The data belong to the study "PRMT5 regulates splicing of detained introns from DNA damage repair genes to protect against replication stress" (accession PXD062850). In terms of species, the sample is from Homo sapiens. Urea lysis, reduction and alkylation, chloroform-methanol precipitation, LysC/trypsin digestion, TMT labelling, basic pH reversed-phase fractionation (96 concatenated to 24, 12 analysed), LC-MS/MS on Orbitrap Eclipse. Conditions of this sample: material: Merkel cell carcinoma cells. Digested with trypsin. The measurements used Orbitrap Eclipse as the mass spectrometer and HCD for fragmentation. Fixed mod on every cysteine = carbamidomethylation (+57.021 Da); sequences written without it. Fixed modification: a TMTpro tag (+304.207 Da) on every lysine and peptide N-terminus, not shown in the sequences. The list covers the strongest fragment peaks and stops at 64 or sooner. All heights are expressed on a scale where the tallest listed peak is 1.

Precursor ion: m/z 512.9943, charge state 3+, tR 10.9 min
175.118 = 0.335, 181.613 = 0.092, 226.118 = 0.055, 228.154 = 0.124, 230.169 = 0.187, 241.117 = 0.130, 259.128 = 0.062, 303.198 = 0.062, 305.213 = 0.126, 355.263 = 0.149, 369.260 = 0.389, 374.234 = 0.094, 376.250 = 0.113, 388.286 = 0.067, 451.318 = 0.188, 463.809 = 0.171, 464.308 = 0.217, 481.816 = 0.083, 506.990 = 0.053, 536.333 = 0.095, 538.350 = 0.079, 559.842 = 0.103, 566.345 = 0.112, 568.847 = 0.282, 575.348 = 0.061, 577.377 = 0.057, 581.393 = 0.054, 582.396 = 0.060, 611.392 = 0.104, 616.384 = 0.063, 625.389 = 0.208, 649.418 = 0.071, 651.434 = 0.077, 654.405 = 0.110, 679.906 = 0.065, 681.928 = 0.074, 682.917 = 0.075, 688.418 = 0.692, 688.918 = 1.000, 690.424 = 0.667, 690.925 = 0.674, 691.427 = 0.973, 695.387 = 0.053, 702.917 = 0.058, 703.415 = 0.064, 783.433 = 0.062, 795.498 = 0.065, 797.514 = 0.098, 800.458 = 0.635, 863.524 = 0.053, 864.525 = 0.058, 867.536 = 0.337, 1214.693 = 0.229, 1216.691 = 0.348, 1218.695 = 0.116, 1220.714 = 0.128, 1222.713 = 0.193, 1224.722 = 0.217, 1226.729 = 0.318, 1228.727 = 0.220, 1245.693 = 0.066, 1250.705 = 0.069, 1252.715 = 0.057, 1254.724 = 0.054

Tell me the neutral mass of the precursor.
1535.961 Da; that is (m/z − 1.00728) times 3.

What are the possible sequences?
KPQSSLLR
Confidence: very strong

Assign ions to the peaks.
{"175.12": "y1", "305.21": "intact tag", "369.26": "b1(2+)", "481.82": "b3(2+)", "506.99": "prec-H2O(3+)", "559.84": "b5-H2O(2+)", "568.85": "b5(2+)", "575.35": "y5", "616.38": "b6-H2O(2+)", "625.39": "b6(2+)", "681.93": "b7(2+)", "783.43": "y7-NH3", "800.46": "y7"}

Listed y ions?
y1, y5 and y7.

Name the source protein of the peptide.
DDB1- and CUL4-associated factor 5 (DCAF5, Q96JK2), residues 219 to 226.

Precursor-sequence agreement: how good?
Since the calculated m/z is 512.9954, the error works out to -2.2 ppm.